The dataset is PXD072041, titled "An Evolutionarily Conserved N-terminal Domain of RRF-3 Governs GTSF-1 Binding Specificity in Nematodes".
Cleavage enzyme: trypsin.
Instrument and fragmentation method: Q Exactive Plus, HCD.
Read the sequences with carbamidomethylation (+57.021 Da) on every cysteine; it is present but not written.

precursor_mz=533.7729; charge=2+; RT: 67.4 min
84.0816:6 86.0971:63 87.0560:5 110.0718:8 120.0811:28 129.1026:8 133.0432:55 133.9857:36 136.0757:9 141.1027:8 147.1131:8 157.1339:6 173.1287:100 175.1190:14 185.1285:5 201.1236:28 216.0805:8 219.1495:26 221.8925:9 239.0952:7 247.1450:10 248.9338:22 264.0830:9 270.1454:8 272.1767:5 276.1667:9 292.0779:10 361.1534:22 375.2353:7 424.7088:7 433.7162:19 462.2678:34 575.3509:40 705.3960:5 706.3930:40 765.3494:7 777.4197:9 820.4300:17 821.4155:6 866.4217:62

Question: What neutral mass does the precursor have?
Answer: Take the m/z, subtract 1.00728, multiply what remains by 2, and you get 1065.531 Da.

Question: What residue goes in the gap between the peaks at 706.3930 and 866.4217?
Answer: A gap of 160.0287 fits cysteine (C) with carbamidomethylation, residue mass 160.0306.

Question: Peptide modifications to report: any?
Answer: The answer is no.

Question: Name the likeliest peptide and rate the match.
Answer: SLCMLSVTR (confident, 99%)

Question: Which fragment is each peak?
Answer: immonium L/I = 86.0971, immonium C(cam) = 133.0432, a2 = 173.1287, y1 = 175.1190, b2 = 201.1236, CM-CO internal = 264.0830, y2 = 276.1667, CM internal = 292.0779, b3 = 361.1534, y3 = 375.2353, y7-H2O²⁺ = 424.7088, y7²⁺ = 433.7162, y4 = 462.2678, y5 = 575.3509, y6 = 706.3930, y7 = 866.4217

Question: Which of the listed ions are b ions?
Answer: b2 and b3.

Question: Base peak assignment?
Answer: m/z 173.1287 is due to a2, that is, the first 2 residues (SL), charge 1+, minus CO.